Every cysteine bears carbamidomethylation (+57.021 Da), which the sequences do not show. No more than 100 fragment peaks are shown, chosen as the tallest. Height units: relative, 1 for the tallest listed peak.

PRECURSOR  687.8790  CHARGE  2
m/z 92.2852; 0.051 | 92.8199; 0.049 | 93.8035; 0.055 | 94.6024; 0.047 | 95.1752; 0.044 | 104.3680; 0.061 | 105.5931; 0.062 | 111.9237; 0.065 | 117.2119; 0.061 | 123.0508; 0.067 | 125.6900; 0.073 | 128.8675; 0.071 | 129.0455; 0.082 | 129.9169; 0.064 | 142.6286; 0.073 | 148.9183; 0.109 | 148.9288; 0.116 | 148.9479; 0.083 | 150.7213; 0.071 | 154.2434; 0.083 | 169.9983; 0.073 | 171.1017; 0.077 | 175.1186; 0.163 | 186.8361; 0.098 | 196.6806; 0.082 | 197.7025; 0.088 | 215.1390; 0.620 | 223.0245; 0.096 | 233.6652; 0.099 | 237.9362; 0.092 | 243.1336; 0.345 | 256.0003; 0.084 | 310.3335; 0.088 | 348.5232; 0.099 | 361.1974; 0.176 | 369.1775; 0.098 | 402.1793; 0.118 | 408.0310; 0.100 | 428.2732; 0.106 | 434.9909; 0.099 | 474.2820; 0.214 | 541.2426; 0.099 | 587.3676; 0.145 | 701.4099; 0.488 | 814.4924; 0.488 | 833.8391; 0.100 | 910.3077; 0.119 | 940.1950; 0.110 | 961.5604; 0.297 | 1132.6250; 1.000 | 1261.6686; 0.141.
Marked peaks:
175.1186 → y1 +R
361.1974 → y2 +W
474.2820 → y3 +L
587.3676 → y4 +I
701.4099 → y5 +N
814.4924 → y6 +L
961.5604 → y7 +F
1132.6250 → y9 +GN
1261.6686 → y10 +E
243.1336 → b2 +LE
215.1390 → a2
First choice: LEGNFLNILWR (confident)
Elemental formula: C65H99N17O16
Intensity explained: 55%
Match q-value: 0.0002
Species: Prevotella intermedia
Precursor neutral mass: 1373.743 Da
Specificity: one end was not made by the enzyme
Residues whose order the peaks leave open: G3-N4

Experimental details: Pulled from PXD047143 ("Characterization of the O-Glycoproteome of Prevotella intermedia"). organism=Prevotella intermedia ATCC 25611 = DSM 20706. Recorded for this sample: strain: ATCC 25611. Protease: trypsin. Measured on Orbitrap Fusion Lumos.